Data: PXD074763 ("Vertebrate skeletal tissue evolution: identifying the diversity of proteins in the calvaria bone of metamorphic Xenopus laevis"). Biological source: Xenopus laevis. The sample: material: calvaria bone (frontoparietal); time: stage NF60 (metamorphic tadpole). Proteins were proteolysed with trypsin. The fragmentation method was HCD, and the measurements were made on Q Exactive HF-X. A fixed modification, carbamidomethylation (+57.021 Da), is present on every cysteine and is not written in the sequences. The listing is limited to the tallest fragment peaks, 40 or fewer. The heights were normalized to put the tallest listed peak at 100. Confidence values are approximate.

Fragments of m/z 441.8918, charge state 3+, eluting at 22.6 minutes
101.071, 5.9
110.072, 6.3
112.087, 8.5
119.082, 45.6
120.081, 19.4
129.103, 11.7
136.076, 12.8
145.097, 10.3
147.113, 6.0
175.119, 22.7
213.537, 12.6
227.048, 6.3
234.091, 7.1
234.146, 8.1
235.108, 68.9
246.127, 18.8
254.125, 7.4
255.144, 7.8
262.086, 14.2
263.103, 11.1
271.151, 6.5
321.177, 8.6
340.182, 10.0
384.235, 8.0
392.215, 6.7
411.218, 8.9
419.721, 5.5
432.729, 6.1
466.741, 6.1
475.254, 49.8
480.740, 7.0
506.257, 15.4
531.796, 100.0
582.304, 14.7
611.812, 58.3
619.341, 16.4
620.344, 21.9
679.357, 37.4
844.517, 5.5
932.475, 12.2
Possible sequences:
* TCINRPPFYR | 99%
Mods: only the fixed ones
Calculated monoisotopic mass: 1322.6554 Da
Measured neutral mass: 1322.654 Da
Identified fragments: 175.12 = y1, 582.30 = y4, 679.36 = y5, 340.18 = y5++, 475.25 = y7++, 531.80 = y8++, 611.81 = y9++, 262.09 = b2, 932.48 = y7-NH3, 466.74 = y7-NH3++, 234.09 = a2, 271.15 = int. NR, 384.24 = int. INR, 112.09 = imm R-NH3, 120.08 = imm F, 136.08 = imm Y